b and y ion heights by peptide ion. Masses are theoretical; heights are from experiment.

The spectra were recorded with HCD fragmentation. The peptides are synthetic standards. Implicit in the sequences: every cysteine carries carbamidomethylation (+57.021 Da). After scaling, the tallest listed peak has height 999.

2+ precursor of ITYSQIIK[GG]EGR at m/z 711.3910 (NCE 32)
175.119	120	y1
215.139	310	b2
232.140	250	y2
361.183	220	y3
465.234	60	b4
479.277	40	y7++
522.793	70	y8++
593.293	100	b5
603.321	599	y4
604.325	190	y9++
654.849	60	y10++
706.377	90	b6
716.405	909	y5
829.489	829	y6
957.548	460	y7
1044.580	999	y8
1207.643	649	y9
1308.691	140	y10

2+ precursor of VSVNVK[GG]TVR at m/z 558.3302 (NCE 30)
175.119	130	y1
187.108	360	b2
274.187	80	y2
286.176	20	b3
358.724	70	y5++
375.235	250	y3
400.219	150	b4
415.746	200	y6++
465.280	250	y7++
499.287	50	b5
508.796	170	y8++
617.373	659	y4
716.441	390	y5
741.425	20	b6
830.484	999	y6
842.473	20	b7
929.553	350	y7
1016.585	270	y8

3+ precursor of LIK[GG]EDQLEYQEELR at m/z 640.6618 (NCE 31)
175.119	130	y1
227.175	150	b2
288.203	170	y2
417.246	160	y3
419.209	70	y6++
421.224	70	b6++
469.313	80	b3
477.766	40	b7++
546.288	430	y4
674.347	519	y5
713.383	50	b5
837.410	999	y6
841.441	290	b6
847.405	130	y12++
903.947	40	y13++
954.525	100	b7
966.453	609	y7
1079.537	140	y8
1083.568	90	b8
1322.622	40	y10

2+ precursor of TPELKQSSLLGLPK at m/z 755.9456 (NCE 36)
147.113	190	y1
199.108	190	b2
244.166	999	y2
328.150	330	b3
357.250	40	y3
414.271	90	y4
441.234	100	b4
527.355	50	y5
535.832	30	y10++
592.374	20	y11++
640.439	10	y6
697.388	60	b6
705.422	70	y13++
727.471	40	y7
784.420	20	b7
814.503	110	y8
871.452	30	b8
942.562	140	y9
984.536	40	b9
1070.657	110	y10
1097.620	20	b10
1154.642	60	b11
1183.741	40	y11
1267.726	40	b12
1312.783	30	y12

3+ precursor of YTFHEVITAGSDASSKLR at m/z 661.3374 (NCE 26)
175.119	302	y1
265.118	279	b2
288.203	186	y2
295.685	70	y5++
331.203	534	y6++
388.717	244	y7++
416.298	70	y3
432.233	349	y8++
460.743	592	y9++
496.262	790	y10++
503.330	349	y4
546.786	662	y11++
549.246	209	b4
560.277	244	b10++
590.362	744	y5
603.328	383	y12++
652.862	500	y13++
678.288	349	b5
717.383	627	y14++
740.341	93	b14++
776.426	569	y7
777.357	511	b6
785.913	825	y15++
859.447	732	y16++
863.458	592	y8
890.441	720	b7
920.480	999	y9
991.488	627	b8
1062.526	186	b9
1092.564	256	y11
1119.547	93	b10

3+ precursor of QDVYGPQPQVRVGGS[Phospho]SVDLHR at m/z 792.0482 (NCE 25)
175.119	60	y1
244.093	270	b2
312.178	30	y2
343.161	440	b3
425.262	50	y3
506.225	110	b4
540.289	40	y4
563.246	70	b5
631.804	100	y11++
634.823	90	b11++
660.299	40	b6
681.338	40	y12++
726.389	40	y6
788.357	60	b7
793.894	759	y14++
906.449	549	y16++
934.960	999	y17++
1016.492	749	y18++
1066.026	210	y19++
1123.539	60	y20++

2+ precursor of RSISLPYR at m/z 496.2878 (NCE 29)
175.119	999	y1
244.140	40	b2
327.700	110	b6++
357.224	30	b3
435.235	180	y3
444.257	80	b4
548.319	50	y4
557.341	909	b5
635.351	150	y5
748.435	220	y6
817.457	709	b7
835.467	639	y7